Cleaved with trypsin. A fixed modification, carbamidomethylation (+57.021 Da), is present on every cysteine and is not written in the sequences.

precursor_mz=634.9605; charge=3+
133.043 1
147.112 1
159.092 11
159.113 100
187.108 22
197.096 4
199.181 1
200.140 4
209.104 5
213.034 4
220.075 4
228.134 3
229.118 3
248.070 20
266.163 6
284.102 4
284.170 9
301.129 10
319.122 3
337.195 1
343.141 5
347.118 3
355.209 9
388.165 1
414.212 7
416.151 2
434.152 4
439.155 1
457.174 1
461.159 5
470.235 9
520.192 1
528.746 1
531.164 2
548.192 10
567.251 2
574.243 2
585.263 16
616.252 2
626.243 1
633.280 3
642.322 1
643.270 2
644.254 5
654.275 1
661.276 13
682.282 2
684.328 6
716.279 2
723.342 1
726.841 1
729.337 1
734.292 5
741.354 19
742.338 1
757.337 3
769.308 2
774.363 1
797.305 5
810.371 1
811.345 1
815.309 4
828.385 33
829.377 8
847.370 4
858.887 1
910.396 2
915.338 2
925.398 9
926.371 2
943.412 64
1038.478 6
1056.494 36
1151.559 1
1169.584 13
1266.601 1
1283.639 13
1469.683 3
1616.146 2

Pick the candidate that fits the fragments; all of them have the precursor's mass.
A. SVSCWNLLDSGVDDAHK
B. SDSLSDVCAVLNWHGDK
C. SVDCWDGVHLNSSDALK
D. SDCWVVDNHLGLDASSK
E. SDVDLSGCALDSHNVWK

(A)

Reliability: 99%
Peak labels:
| m/z | ion |
|---|---|
| 159.113 | a2 |
| 943.412 | y9 |
| 1056.494 | y10 |
| 828.385 | y8 |
| 187.108 | b2 |
| 248.070 | internal SC |
| 741.354 | y7 |
| 585.263 | y5 |
| 1283.639 | y12 |
| 1169.584 | y11 |
| 159.092 | imm(W) |
| 548.192 | internal SCWN |
| 301.129 | internal WN |
| 284.170 | y2 |
| 925.398 | y9-18 |
| 470.235 | y4 |
| 355.209 | y3 |
| 829.377 | b7-18 |
| 414.212 | internal WNL |
| 1038.478 | y10-18 |
| 684.328 | y6 |
| 266.163 | y2-18 |
| 461.159 | internal CWN |
| 734.292 | b6 |
| 209.104 | internal AH |
| 847.370 | b7 |
| 434.152 | internal SCW |
| 200.140 | internal NL-28 |
| 220.075 | internal SC-28 |
| 347.118 | internal CW |
| 229.118 | internal LD |
| 319.122 | internal CW-28 |
| 228.134 | internal NL |
| 1469.683 | y13 |
| 716.279 | b6-18 |
| 926.371 | y9-17 |
| 574.243 | internal CWNL |
| 567.251 | y5-18 |
| 439.155 | internal DDAH |
| 133.043 | imm(C(cam)) |
| 1266.601 | y12-17 |
| 1151.559 | y11-18 |
| 726.841 | y13-17(2+) |
| 642.322 | y12(2+) |
| 147.112 | y1 |
| 811.345 | y8-17 |
| 723.342 | y7-18 |
| 528.746 | y10(2+) |
| 810.371 | y8-18 |
| 858.887 | y15(2+) |